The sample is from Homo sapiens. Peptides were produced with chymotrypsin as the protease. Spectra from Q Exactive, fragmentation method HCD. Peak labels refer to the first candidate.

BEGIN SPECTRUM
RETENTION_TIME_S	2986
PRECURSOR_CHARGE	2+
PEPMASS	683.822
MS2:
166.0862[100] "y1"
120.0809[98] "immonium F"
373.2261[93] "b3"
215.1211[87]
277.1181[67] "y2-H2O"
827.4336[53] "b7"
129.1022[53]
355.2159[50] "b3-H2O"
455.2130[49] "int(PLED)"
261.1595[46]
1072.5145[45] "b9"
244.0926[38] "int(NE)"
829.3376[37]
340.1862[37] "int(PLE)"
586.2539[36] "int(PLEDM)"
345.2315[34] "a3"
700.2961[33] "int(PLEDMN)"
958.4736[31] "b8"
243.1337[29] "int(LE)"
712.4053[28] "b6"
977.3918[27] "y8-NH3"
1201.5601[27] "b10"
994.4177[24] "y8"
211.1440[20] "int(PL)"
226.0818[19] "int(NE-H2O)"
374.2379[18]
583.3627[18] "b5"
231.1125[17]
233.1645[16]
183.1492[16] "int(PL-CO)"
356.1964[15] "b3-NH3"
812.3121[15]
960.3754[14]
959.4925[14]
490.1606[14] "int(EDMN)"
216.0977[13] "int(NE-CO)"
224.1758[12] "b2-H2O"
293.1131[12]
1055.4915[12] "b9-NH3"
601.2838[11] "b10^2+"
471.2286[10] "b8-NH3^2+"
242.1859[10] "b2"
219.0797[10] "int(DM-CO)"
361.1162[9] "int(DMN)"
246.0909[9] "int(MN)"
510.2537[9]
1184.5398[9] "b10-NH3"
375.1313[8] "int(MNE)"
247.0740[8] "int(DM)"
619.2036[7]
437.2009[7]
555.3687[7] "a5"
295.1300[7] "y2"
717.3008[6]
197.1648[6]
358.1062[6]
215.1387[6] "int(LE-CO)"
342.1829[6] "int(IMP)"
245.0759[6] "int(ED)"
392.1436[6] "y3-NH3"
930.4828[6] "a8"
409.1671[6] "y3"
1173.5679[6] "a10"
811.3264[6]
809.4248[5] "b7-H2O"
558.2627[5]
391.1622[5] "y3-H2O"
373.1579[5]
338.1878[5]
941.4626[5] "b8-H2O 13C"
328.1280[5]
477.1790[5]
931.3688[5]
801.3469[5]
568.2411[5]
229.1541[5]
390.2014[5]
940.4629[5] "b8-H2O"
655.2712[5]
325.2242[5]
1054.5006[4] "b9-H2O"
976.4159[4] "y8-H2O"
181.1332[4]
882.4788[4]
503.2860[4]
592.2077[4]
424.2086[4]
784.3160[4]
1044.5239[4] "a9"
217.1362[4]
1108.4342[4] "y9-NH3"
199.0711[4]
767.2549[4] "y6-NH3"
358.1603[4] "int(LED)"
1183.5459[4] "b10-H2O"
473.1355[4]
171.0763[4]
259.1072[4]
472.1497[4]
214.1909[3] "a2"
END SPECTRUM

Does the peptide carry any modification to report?
Negative.

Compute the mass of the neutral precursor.
It comes to 1365.629 Da, via (m/z − 1.00728) × 2.

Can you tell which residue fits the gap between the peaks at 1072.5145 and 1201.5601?
Delta = 129.0456; match: glutamate (E) (residue mass 129.0426).

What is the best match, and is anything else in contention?
KIMPLEDMNEF
Assignment confidence: 99%
Lower-ranked matches: none close

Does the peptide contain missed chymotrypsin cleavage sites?
1 skipped, after L5.

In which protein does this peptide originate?
Replication protein A 32 kDa subunit (RPA2, P15927), residues 145 to 155.

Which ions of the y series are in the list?
y1, y2, y3 and y8.